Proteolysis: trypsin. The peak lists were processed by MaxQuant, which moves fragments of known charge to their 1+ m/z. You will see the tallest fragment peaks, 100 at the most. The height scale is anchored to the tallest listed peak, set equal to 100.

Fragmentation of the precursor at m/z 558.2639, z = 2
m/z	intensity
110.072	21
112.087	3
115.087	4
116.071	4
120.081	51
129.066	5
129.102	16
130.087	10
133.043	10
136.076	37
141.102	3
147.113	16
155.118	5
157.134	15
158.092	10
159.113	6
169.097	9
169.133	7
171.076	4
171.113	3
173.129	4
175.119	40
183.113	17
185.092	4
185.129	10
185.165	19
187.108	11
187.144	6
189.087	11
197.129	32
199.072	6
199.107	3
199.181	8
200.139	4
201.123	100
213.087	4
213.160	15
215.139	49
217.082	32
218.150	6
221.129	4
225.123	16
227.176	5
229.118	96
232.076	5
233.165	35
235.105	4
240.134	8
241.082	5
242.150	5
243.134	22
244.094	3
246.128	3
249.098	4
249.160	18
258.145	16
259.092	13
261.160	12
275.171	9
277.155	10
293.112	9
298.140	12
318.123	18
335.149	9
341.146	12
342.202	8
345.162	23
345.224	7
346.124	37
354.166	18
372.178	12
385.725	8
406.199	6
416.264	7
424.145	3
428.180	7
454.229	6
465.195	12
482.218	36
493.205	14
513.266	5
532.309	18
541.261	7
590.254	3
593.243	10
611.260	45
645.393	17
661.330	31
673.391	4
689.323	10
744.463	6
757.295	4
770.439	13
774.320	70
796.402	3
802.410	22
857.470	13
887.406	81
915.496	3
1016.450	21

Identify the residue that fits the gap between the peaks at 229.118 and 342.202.
Observed difference: 113.084. Matching residue: leucine or isoleucine (L/I). Residue mass: 113.084.

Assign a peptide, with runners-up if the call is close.
VELYEFC(cam)R (0.99)

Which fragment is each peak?
201.123: a2
229.118: b2
887.406: y6
774.320: y5
120.081: imm(F)
215.139: int(EL-CO)
611.260: y4
175.119: y1
136.076: imm(Y)
482.218: y3
243.134: int(EL)
1016.450: y7
249.160: int(LY-CO)
318.123: y2-NH3
225.123: int(EL-H2O)
465.195: y3-NH3
158.092: y1-NH3
133.043: imm(C(cam))
277.155: int(LY)
293.112: int(YE)
335.149: y2
342.202: b3
406.199: int(ELY)
757.295: y5-NH3
112.087: imm(R-NH3)

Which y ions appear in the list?
y1, y2, y3, y4, y5, y6 and y7.

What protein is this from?
Fanconi anemia group I protein homolog isoform X1 (LOC118264521, A0A9R0F3L4, Spodoptera frugiperda), residues 21 to 28; the same sequence is also encoded elsewhere (other genes: 1).

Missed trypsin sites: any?
None present.